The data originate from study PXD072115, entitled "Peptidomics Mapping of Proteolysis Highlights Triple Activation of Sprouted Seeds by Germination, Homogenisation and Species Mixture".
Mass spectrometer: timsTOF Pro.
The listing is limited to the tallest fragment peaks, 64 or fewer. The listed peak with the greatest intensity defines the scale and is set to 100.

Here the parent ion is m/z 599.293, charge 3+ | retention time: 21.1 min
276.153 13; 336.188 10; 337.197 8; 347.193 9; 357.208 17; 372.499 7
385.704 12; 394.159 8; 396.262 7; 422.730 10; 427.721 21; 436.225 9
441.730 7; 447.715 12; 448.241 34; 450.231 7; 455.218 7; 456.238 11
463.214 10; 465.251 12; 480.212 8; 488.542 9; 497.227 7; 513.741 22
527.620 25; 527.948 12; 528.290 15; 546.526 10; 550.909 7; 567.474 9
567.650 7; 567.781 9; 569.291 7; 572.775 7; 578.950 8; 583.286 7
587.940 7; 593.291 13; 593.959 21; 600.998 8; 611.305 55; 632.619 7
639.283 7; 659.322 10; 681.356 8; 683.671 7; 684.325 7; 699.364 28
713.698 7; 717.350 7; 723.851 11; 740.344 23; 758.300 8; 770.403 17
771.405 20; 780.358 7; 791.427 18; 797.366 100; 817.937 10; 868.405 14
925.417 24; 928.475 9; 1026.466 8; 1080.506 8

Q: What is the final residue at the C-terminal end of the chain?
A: That is lysine (K).

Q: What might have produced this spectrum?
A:
#1 DKIQDVATGAGEYTAEK	0.99

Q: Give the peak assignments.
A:
y(7)	797.366
y(5)	611.305
y(4)	448.241
b(6)	699.364
y(9)	925.417
y(6)	740.344
y(10)++	513.741
b(8)-NH3++	427.721
b(7)	770.403
b(3)	357.208
y(8)	868.405
y(2)	276.153
b(12)++	593.291
b(7)++	385.704
y(9)++	463.214
b(8)++	436.225
b(9)	928.475
y(3)	347.193
EYT internal	394.159
b(6)-H2O	681.356
y(10)	1026.466

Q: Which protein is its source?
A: Embryonic protein DC-8-like (LOC101509550, A0A1S2YPX2, Cicer arietinum), residues 372 to 388.

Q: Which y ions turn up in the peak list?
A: y2, y3, y4, y5, y6, y7, y8, y9 and y10.